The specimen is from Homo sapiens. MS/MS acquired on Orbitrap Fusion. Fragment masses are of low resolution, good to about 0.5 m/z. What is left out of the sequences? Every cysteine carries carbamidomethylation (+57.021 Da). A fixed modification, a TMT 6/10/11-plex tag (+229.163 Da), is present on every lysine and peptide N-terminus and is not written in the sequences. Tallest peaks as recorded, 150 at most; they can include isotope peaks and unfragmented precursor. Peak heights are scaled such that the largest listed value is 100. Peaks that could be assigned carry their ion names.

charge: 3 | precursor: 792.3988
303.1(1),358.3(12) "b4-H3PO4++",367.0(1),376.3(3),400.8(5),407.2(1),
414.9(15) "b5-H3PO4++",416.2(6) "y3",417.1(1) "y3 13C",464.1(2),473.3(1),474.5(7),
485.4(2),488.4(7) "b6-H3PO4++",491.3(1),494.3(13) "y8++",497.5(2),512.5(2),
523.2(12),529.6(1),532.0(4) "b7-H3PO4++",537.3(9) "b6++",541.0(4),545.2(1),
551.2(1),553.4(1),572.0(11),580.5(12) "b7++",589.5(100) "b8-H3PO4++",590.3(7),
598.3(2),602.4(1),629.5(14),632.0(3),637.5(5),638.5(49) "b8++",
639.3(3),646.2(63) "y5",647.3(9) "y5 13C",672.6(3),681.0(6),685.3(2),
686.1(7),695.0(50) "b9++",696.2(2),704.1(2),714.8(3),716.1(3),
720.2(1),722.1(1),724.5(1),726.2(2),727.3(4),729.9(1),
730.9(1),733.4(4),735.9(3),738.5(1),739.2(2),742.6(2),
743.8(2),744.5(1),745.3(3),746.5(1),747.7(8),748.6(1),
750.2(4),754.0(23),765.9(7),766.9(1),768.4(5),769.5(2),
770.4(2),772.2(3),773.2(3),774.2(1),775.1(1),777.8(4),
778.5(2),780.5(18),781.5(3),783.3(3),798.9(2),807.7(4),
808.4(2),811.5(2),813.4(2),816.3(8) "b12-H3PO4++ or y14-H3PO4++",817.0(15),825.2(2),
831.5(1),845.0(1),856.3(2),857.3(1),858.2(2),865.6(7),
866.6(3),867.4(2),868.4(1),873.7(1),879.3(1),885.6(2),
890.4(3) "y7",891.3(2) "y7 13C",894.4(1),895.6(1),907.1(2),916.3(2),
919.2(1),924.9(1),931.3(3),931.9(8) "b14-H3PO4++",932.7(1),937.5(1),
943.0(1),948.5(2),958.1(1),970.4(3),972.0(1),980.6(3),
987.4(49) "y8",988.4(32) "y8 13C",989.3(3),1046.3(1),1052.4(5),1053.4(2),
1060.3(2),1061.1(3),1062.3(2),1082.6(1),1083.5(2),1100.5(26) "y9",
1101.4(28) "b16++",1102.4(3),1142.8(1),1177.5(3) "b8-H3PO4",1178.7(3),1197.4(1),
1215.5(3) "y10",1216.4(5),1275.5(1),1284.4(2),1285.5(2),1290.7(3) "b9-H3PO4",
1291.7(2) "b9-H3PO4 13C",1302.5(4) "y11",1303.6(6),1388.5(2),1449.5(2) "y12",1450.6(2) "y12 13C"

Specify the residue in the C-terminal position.
Residue: arginine (R).

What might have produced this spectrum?
FRLS[Phospho]LFSDLPEDTELQR, 0.99

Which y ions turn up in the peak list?
y3, y5, y7, y8, y9, y10, y11 and y12.

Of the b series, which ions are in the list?
b6, b7, b8, b9 and b16.